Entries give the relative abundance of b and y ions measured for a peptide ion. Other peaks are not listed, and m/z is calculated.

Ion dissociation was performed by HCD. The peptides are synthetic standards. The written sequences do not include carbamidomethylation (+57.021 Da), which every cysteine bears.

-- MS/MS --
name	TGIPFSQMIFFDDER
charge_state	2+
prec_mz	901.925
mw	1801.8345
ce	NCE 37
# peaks
159.076 : 10 "b2"
175.119 : 26 "y1"
272.160 : 4 "b3"
304.162 : 100 "y2"
369.213 : 2 "b4"
419.188 : 32 "y3"
516.282 : 2 "b5"
534.215 : 11 "y4"
681.284 : 21 "y5"
766.348 : 3 "y12(2+)"
828.352 : 65 "y6"
862.413 : 2 "b8"
941.436 : 49 "y7"
1072.477 : 42 "y8"
1200.535 : 15 "y9"
1287.567 : 53 "y10"
1434.636 : 16 "y11"
1531.689 : 24 "y12"

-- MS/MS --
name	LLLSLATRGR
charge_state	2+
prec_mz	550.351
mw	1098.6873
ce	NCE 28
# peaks
175.119 : 24 "y1"
227.175 : 100 "b2"
232.140 : 16 "y2"
337.209 : 7 "y6(2+)"
340.259 : 17 "b3"
380.725 : 15 "y7(2+)"
388.242 : 3 "y3"
427.292 : 13 "b4"
437.267 : 65 "y8(2+)"
489.289 : 8 "y4"
493.809 : 38 "y9(2+)"
540.376 : 4 "b5"
560.326 : 21 "y5"
673.410 : 10 "y6"
760.442 : 25 "y7"
868.561 : 7 "b8"
873.526 : 19 "y8"
925.583 : 9 "b9"

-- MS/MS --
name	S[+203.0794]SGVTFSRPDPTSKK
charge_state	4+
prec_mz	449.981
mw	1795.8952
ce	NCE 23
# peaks
147.113 : 3 "y1"
280.674 : 4 "y5(2+)"
421.895 : 2 "y11(3+)"
473.925 : 4 "y13(3+)"
502.935 : 4 "y14(3+)"
508.280 : 8 "y9(2+)"
560.340 : 11 "y5"
581.814 : 23 "y10(2+)"
632.338 : 98 "y11(2+)"
681.872 : 14 "y12(2+)"
710.383 : 100 "y13(2+)"
753.899 : 15 "y14(2+)"
772.420 : 1 "y7"

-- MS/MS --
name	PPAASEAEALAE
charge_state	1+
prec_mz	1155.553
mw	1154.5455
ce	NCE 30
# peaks
195.113 : 5 "b2"
266.150 : 36 "b3"
337.187 : 53 "b4"
424.219 : 34 "b5"
553.262 : 45 "b6"
624.299 : 52 "b7"
753.341 : 84 "b8"
824.378 : 100 "b9"
937.463 : 70 "b10"
1008.500 : 30 "b11"

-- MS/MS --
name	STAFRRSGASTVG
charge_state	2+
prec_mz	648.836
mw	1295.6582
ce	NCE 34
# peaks
175.108 : 100 "y2"
189.087 : 70 "b2"
260.124 : 16 "b3"
276.155 : 18 "y3"
360.201 : 18 "b6(2+)"
403.717 : 16 "b7(2+)"
432.228 : 13 "b8(2+)"
445.744 : 27 "y9(2+)"
467.746 : 11 "b9(2+)"
511.262 : 24 "b10(2+)"
519.278 : 19 "y10(2+)"
554.797 : 17 "y11(2+)"
561.786 : 83 "b11(2+)"
563.294 : 20 "b5"
605.320 : 18 "y12(2+)"
611.320 : 40 "b12(2+)"
734.379 : 27 "y8"
890.480 : 19 "y9"